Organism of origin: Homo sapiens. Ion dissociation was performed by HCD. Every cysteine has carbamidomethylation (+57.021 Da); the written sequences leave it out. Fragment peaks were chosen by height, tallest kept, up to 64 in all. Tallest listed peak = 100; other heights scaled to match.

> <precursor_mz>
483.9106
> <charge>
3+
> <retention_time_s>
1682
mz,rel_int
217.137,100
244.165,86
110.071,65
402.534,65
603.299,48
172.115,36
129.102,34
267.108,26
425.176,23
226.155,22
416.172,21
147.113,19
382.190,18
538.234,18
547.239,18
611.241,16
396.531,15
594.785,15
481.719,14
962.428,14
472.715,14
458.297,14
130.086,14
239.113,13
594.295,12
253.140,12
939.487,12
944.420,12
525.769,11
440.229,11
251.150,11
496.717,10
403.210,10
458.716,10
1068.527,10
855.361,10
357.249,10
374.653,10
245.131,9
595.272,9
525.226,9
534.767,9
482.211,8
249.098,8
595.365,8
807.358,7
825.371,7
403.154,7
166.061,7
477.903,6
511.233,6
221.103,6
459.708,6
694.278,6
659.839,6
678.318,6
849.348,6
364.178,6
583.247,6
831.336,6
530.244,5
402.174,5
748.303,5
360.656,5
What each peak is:
ion	m/z
y1 +K	147.113
y2 +P	244.165
y3 +L	357.249
y4 +T	458.297
y8	939.487
y9 +E	1068.527
y9++	534.767
y10++ +H	603.299
y10+++	402.534
y11++ +I	659.839
y11+++	440.229
b2 +MI	245.131
b3 +H	382.190
b4 +E	511.233
b7 +TNE	855.361
b8++ +H	496.717
b9++ +T	547.239
y1-H2O	129.102
y1-NH3	130.086
y2-H2O	226.155
y10-H2O++	594.295
b3-H2O	364.178
b9-H2O++	538.234
b10-NH3++	595.272
a2	217.137
parent-H2O+++	477.903
int(HT-H2O)	221.103
int(HT)	239.113
int(HE-H2O)	249.098
int(IH)	251.150
int(HE)	267.108
H immonium	110.071
Rank 1: MIHETNEHTLPK
Est. probability: 0.99
Next best: -
PTMs: none
Molecular formula: C62H100N18O20S
Error: +1.2 ppm
Protein match: Biogenesis of lysosome-related organelles complex 1 subunit 5 (BLOC1S5, Q8TDH9)
Residues: 82-93
Organism: Homo sapiens
Precursor neutral mass: 1448.710 Da
Order taken from the database: T5-E7